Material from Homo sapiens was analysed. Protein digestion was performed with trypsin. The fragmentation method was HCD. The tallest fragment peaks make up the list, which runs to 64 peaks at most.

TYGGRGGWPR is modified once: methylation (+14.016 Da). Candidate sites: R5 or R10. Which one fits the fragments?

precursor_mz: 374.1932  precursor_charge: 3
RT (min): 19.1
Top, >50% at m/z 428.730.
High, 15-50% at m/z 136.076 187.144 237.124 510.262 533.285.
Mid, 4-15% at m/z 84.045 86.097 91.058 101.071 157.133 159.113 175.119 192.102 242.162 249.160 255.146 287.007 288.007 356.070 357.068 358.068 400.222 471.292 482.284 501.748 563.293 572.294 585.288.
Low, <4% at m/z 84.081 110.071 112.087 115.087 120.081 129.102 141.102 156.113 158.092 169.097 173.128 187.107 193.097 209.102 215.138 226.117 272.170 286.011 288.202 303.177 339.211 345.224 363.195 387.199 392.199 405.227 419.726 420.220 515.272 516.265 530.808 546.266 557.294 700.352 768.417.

Localized to R5: TYGGR(+14.02)GGWPR. y(1) at 175.119, y(4) at 515.272 and y(5) at 572.294 can be explained by R5 but not by R10.

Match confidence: high, 99%
Interpreted peaks:
y(1) 175.119
y(2) 272.170
y(4) 515.272
y(5) 572.294
y(7)²⁺ 400.222
y(8)²⁺ 428.730
y(9)²⁺ 510.262
y(1)-NH3 158.092
y(2)-NH3 255.146
y(6)-NH3²⁺ 363.195
y(8)-NH3²⁺ 420.220
y(9)-NH3²⁺ 501.748
a(2) 237.124
R-NH3 immonium 112.087
Y immonium 136.076